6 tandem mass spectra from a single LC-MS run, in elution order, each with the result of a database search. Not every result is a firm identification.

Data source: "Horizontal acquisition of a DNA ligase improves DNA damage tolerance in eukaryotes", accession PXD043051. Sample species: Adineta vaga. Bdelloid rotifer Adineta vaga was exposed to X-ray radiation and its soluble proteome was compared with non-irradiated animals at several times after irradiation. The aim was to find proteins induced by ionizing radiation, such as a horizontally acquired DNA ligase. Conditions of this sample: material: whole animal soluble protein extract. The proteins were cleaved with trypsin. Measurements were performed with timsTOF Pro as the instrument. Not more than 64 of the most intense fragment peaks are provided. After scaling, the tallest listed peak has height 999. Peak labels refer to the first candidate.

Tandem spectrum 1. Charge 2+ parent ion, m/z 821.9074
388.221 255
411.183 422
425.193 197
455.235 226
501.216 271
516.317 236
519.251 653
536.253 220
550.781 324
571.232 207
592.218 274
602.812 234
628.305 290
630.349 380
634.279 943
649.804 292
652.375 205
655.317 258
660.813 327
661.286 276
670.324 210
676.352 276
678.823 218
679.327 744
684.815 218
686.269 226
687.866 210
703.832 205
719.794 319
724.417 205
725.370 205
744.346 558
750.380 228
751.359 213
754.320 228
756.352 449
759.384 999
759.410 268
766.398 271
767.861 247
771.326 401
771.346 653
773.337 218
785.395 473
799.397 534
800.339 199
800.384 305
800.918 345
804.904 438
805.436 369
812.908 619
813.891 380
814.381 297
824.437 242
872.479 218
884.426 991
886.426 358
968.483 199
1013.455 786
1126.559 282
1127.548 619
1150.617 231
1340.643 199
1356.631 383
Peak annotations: 388.22 b3, 519.25 y4, 628.31 y10++, 630.35 b5, 634.28 y5, 678.82 y11++, 754.32 y6-NH3, 759.38 b6, 771.35 y6, 812.91 precursor-H2O++, 872.48 b7, 884.43 y7, 1013.46 y8, 1126.56 y9, 1340.64 b11, 1356.63 y11
Rank 1: K(cam)TTELELHDSEQR
Confidence in the match: likely, 75%
Other contenders: none

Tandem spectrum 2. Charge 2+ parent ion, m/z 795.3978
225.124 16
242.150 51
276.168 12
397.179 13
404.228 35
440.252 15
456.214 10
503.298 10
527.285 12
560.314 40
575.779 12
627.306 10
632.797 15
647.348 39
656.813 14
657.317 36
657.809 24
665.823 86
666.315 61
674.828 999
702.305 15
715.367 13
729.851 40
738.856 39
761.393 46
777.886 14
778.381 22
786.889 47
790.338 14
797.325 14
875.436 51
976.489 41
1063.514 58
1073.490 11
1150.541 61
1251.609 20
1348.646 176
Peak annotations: 225.12 b2-NH3, 242.15 b2, 276.17 y2, 404.23 y3, 440.25 b4, 503.30 y4, 527.29 b5, 560.31 y5, 575.78 y11++, 647.35 y6, 665.82 y13-H2O++, 666.32 y13-NH3++, 674.83 y13++, 715.37 b7, 729.85 y14-H2O++, 738.86 y14++, 761.39 y7, 786.89 precursor-NH3++, 875.44 y8, 976.49 y9, 1063.51 y10, 1150.54 y11, 1251.61 y12, 1348.65 y13
Rank 1: LQPTSSTNNSGVQTR
Confidence in the match: near certain, 99%
Other contenders: none
Modifications: none
Error: +0.3 ppm
Explained intensity: 90%
Termini: one end was not made by the enzyme

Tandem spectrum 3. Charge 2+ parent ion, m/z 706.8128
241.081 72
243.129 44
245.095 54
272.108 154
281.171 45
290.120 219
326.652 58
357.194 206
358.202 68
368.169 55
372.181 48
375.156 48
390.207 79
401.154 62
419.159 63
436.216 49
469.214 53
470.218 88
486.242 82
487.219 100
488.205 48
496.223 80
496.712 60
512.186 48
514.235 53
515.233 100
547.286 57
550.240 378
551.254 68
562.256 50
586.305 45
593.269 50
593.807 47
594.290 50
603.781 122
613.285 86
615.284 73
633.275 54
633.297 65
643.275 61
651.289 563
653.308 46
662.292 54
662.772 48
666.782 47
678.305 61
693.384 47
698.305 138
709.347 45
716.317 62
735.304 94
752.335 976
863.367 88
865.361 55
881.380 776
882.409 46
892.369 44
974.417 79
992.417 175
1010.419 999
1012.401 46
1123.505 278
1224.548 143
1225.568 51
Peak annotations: 272.11 b3-H2O, 290.12 b3, 390.21 y3, 496.71 y8-H2O++, 514.24 b5-H2O, 562.26 y9++, 603.78 y10-H2O++, 633.28 y5-H2O, 643.28 b6-H2O, 651.29 y5, 678.31 y11++, 698.31 precursor-NH3++, 735.30 y6-NH3, 752.34 y6, 863.37 y7-H2O, 881.38 y7, 992.42 y8-H2O, 1010.42 y8, 1123.51 y9, 1224.55 y10
Rank 1: GMTLEETSC(pam)SQR
Confidence in the match: likely, 70%
Other contenders: none

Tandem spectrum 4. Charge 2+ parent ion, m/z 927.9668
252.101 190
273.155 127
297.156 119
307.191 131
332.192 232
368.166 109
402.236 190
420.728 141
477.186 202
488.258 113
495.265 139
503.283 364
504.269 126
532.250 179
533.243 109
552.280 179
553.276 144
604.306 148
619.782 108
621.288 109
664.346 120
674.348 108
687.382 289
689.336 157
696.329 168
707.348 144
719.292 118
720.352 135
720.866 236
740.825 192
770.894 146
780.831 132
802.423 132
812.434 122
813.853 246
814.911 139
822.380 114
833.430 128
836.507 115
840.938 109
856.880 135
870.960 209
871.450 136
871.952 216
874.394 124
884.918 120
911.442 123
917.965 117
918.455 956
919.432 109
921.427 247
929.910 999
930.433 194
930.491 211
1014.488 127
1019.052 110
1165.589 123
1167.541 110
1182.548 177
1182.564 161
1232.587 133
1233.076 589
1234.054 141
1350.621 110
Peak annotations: 402.24 y4, 503.28 y5, 552.28 b5, 619.78 b11++, 689.34 b6, 720.35 y13++, 802.42 y8, 918.46 precursor-H2O++, 1165.59 y11
Rank 1: ETIAHHFDTN(deam)AITPGTK selected as M+1
Confidence in the match: toss-up, 50%
Other contenders: none

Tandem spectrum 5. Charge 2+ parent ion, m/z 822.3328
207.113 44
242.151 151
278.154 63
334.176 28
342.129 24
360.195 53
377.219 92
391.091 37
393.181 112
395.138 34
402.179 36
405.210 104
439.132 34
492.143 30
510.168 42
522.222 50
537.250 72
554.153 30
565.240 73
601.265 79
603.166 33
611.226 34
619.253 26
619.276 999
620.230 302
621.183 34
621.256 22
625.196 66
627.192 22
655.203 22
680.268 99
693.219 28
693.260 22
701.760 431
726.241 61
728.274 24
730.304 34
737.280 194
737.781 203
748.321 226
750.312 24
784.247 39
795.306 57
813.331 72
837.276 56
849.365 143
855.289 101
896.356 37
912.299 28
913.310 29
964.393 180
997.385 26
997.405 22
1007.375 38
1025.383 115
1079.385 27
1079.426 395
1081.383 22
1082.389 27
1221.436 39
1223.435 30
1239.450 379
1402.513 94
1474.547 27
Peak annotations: 242.15 b3, 278.15 y2, 342.13 internal-PED, 377.22 a4, 391.09 internal-C(cam)DD, 393.18 y3, 395.14 internal-AYC(cam), 405.21 b4, 439.13 internal-YC(cam)D, 492.14 internal-C(cam)DDT, 510.17 internal-AYC(cam)D, 522.22 y4, 537.25 a5, 554.15 internal-YC(cam)DD, 565.24 b5, 601.27 y5-H2O, 611.23 y10-H2O++, 619.28 y5, 620.23 y10++, 680.27 b6, 701.76 y11++, 728.27 y12-H2O++, 730.30 y6-H2O, 737.28 y12++, 737.78 y12++ isotope, 748.32 y6, 795.31 b7, 813.33 precursor-H2O++, 849.37 y7, 896.36 b8, 964.39 y8, 1007.38 b9-H2O, 1025.38 b9, 1079.43 y9, 1221.44 y10-H2O, 1239.45 y10, 1402.51 y11
Rank 1: GIAYC(cam)DDTEPEDMK
Confidence in the match: likely, 75%
Other contenders: none

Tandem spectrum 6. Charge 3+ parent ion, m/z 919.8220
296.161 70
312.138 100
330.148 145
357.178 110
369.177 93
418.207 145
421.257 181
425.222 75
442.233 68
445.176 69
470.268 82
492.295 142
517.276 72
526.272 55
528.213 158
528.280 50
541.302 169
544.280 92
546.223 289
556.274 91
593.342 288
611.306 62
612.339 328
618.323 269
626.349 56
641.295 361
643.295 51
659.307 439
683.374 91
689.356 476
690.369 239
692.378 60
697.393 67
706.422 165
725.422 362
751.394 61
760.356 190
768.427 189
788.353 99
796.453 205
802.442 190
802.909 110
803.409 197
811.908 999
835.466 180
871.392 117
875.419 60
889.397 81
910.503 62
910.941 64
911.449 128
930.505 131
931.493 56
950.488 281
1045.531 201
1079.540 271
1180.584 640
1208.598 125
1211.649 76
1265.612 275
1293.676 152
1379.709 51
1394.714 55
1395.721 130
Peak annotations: 357.18 b3, 418.21 y3, 442.23 internal-EQIA, 470.27 b4, 517.28 y4, 541.30 b5, 612.34 b6, 618.32 y5, 689.36 y6, 725.42 b7, 796.45 b8, 802.44 y7, 930.51 y8, 1045.53 y9, 1208.60 y10, 1265.61 y11
Rank 1: VEQIAAIAQELNVLGYDQIATVN(deam)QR
Confidence in the match: toss-up, 55%
Other contenders: VEQIAAIAQELNVLGYDQIATVNQ(deam)R (toss-up, 45%)
Too few site-determining ions to place the modification firmly.